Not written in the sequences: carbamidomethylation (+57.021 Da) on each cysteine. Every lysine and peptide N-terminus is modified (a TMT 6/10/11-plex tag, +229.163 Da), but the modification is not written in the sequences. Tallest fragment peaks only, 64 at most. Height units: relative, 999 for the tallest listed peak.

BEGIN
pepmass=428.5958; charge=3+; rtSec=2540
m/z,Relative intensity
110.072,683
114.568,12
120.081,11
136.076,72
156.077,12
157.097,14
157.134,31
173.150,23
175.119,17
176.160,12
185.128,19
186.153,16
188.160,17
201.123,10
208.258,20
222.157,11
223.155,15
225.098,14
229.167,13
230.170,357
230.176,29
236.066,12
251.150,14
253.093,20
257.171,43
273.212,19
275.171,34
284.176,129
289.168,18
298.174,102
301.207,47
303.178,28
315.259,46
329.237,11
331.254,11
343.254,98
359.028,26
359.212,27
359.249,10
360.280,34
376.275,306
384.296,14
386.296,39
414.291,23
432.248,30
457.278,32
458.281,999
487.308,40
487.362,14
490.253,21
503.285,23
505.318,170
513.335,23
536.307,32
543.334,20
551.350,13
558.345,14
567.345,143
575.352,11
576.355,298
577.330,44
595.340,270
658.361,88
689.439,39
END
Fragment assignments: [(110.072, "Imm-H"), (157.134, "internal-LA-28"), (185.128, "internal-LA"), (223.155, "internal-HL-28"), (225.098, "internal-DH-28"), (230.170, "whole tag"), (251.150, "internal-HL"), (253.093, "internal-DH"), (289.168, "b3-18^2+"), (298.174, "b3^2+"), (315.259, "a1"), (343.254, "b1"), (359.249, "y1-17"), (376.275, "y1"), (458.281, "b2"), (487.308, "y2-18"), (505.318, "y2"), (558.345, "y3-18"), (567.345, "a3"), (576.355, "y3"), (577.330, "b3-18"), (595.340, "b3"), (689.439, "y4")]
Top candidate: LDHLAEK
Certainty: 0.99
Calculated mass: 1282.7651 Da | Precursor mass error: +0.4 ppm | Share of listed intensity explained: 77% | Bonds covered: 6 of 6 | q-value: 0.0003 | Measured neutral mass: 1282.766 Da

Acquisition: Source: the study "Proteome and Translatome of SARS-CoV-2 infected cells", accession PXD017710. Species: Homo sapiens. Recorded for this sample: run type: fraction series; material: cells; fraction: 3. Digestion of the proteins employed trypsin. Peptides were fragmented with HCD and the spectra were recorded on Q Exactive HF.